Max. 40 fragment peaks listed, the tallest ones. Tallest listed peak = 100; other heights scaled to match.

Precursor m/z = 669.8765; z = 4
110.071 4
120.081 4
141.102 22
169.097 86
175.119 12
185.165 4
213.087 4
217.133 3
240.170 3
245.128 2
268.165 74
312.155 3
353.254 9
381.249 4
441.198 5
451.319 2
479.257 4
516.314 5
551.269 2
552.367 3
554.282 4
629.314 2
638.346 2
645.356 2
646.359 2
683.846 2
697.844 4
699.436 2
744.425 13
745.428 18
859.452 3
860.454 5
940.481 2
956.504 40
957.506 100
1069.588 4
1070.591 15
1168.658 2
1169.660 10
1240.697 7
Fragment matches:
451.319: y1
552.367: y2
699.436: y3
551.269: b8(2+)
629.314: b10(2+)
697.844: b11(2+)
859.452: b14(2+)
110.071: imm. H
120.081: imm. F
Top candidate: (+304.21)-GPSSEAMHVGHLIPFIFTK(+304.21) - probable
Mods: a TMTpro tag on the N-terminus and a TMTpro tag on K19; Formula: C112[13C]14H196N26[15N]4O31S; Monoisotopic mass: 2675.4755 Da; Precursor error: +0.5 ppm; Backbone bonds with an ion: 7 of 18; From protein: Tryptophan--tRNA ligase, cytoplasmic (WARS1, P23381); Species: Homo sapiens; Observed mass: 2675.477 Da

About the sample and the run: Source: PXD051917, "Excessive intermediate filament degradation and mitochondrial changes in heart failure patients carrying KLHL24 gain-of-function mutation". Sample species: Homo sapiens. The sample was digested using trypsin. Note that the data were acquired on Orbitrap Exploris 480 with HCD fragmentation.